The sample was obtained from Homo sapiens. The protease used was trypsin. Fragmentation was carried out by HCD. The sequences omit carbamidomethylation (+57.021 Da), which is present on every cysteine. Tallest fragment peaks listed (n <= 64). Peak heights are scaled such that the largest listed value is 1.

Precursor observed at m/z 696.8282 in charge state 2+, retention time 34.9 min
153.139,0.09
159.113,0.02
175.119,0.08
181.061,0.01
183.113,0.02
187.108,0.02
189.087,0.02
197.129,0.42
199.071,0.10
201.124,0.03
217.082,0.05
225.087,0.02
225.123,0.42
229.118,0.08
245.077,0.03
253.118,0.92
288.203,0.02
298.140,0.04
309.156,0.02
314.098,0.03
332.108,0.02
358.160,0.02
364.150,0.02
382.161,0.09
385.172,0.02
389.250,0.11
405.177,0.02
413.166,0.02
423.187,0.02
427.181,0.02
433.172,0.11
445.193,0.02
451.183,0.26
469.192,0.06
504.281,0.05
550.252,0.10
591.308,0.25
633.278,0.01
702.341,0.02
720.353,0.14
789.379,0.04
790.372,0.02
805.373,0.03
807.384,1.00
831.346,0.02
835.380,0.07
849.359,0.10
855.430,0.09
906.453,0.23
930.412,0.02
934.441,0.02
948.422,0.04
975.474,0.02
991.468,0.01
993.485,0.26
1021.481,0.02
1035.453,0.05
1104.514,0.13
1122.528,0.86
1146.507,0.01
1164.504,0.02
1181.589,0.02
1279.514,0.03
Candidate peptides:
- [Acetyl]-LDESVSESDTIR | secure, 99%
PTMs: acetylation on the N-terminus
Mass error: +0.2 ppm
Intensity explained: 66%
From protein: Kallikrein-4 (KLK4, Q9Y5K2)
Organism: Homo sapiens
Observed mass: 1391.642 Da
Residues the ladder does not order: L1-D2
Assigned peaks:
- 159.113: internal SV-CO
- 175.119: y1
- 187.108: internal SV
- 189.087: internal ES-CO
- 199.071: internal ES-H2O
- 217.082: internal ES
- 245.077: internal DE
- 253.118: b2-H2O
- 288.203: y2
- 314.098: internal DES-H2O
- 332.108: internal DES
- 382.161: b3-H2O
- 389.250: y3
- 469.192: b4-H2O
- 504.281: y4
- 591.308: y5
- 702.341: y6-H2O
- 720.353: y6
- 789.379: y7-H2O
- 807.384: y7
- 906.453: y8
- 975.474: y9-H2O
- 993.485: y9
- 1104.514: y10-H2O
- 1122.528: y10